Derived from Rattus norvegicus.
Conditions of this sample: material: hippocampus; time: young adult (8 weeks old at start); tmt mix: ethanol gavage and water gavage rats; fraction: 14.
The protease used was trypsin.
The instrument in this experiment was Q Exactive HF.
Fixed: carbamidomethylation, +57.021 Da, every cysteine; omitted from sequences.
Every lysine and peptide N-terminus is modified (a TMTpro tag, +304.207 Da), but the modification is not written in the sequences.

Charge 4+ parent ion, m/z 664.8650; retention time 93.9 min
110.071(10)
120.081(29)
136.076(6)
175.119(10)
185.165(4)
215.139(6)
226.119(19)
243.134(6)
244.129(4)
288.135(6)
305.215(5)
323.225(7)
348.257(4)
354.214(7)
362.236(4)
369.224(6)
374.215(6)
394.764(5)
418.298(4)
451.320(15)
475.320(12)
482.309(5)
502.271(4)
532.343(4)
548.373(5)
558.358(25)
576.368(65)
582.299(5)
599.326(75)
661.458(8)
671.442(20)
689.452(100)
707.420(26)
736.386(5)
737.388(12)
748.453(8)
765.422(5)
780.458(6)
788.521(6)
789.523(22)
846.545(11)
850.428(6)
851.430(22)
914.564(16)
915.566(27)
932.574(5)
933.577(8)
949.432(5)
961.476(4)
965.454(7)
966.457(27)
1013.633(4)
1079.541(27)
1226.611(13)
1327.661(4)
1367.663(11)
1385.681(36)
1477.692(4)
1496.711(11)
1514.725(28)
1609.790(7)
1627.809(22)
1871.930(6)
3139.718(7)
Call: GLTIVGSVLEGTFLDNHPQAQR
Est. probability: 0.99
Formula: C111[13C]7H191N31[15N]2O36
Mass error: +0.1 ppm
Bonds covered: 13 of 21
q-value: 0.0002
Neutral mass: 2655.431 Da
Fragment assignments: 175.119 [y1] | 374.215 [y3] | 502.271 [y4] | 599.326 [y5] | 736.386 [y6] | 850.428 [y7] | 965.454 [y8] | 362.236 [b1] | 475.320 [b2] | 576.368 [b3] | 689.452 [b4] | 788.521 [b5] | 932.574 [b7] | 582.299 [y5-NH3] | 558.358 [b3-H2O] | 671.442 [b4-H2O] | 914.564 [b7-H2O] | 1013.633 [b8-H2O] | 548.373 [a3] | 661.458 [a4] | 215.139 [internal-LT] | 226.119 [internal-PQ] | 243.134 [internal-LE] | 244.129 [internal-VGS] | 110.071 [imm(H)] | 120.081 [imm(F)] | 305.215 [tag ion]